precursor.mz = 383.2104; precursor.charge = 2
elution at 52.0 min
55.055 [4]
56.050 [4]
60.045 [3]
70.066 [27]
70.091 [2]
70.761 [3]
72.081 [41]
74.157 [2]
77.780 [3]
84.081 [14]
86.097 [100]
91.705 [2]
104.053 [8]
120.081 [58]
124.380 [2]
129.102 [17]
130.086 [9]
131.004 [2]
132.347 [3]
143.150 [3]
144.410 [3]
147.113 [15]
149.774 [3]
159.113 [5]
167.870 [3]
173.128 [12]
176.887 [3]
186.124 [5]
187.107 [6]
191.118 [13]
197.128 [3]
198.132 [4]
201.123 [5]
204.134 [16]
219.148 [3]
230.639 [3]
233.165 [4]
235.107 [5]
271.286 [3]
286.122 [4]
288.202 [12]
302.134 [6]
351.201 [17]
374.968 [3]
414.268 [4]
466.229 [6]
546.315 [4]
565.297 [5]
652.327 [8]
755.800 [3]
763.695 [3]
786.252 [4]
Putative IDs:
* LSVDFGK (99%)
PTMs: none | Chemical formula: C35H56N8O11 | Share of listed intensity explained: 69% | Bond coverage: 6 of 6 | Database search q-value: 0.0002 | Protein: Tubulin alpha chain (TUBA4A, A0A671Z4W3) | Neutral mass: 764.406 Da | Order not fixed by the main ion series: none
Assignments: 147.11 [y1]; 204.13 [y2]; 351.20 [y3]; 466.23 [y4]; 565.30 [y5]; 652.33 [y6]; 201.12 [b2]; 129.10 [y1-H2O]; 130.09 [y1-NH3]; 186.12 [y2-H2O]; 187.11 [y2-NH3]; 173.13 [a2]; 302.13 [int. SVD]; 60.05 [immonium S]; 72.08 [immonium V]; 84.08 [immonium K-NH3]; 86.10 [immonium L/I]; 120.08 [immonium F]

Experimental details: The sample was obtained from Sparus aurata. Experimental condition: material: liver; trial: overcrowding; time: 54 days. The peptides come from proteins digested with trypsin. Data were collected on Q Exactive.